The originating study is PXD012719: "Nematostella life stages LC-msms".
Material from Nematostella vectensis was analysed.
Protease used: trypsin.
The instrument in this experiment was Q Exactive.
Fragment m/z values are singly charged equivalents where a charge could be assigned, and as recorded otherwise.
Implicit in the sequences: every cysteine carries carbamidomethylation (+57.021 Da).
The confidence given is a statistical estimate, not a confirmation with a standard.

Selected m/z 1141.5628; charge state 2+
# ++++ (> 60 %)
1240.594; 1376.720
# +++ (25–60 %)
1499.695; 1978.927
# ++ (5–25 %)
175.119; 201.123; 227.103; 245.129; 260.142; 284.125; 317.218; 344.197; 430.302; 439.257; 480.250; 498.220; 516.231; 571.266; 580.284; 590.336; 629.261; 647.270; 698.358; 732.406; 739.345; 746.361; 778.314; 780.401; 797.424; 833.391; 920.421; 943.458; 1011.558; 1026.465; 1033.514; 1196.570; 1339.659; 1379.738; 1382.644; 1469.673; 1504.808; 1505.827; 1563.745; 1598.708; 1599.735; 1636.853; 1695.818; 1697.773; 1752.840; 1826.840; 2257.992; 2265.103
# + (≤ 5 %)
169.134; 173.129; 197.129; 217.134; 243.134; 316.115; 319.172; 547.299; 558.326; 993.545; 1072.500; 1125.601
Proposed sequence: SLEEGMMKPSFVVDAACIGLK, 0.90
Modified residues: only the fixed ones; Molecular formula: C99H164N24O31S3; Monoisotopic mass: 2281.1156 Da; Precursor error: -2.0 ppm; Share of listed intensity explained: 26%; Bonds covered: 9 of 20; From protein: Acyl-CoA synthetase short-chain family member 3, mitochondrial (NEMVEDRAFT_v1g158601, A7RH51); Organism: Nematostella vectensis; Order taken from the database: S1-L2, E3-G5, P9-D14, G19-K21
Matched peaks: 317.218 y3 | 430.302 y4 | 590.336 y5 | 732.406 y7 | 1376.720 y13 | 1504.808 y14 | 201.123 b2 | 516.231 b5 | 647.270 b6 | 778.314 b7 | 498.220 b5-H2O | 629.261 b6-H2O | 173.129 a2 | 316.115 int(EEG)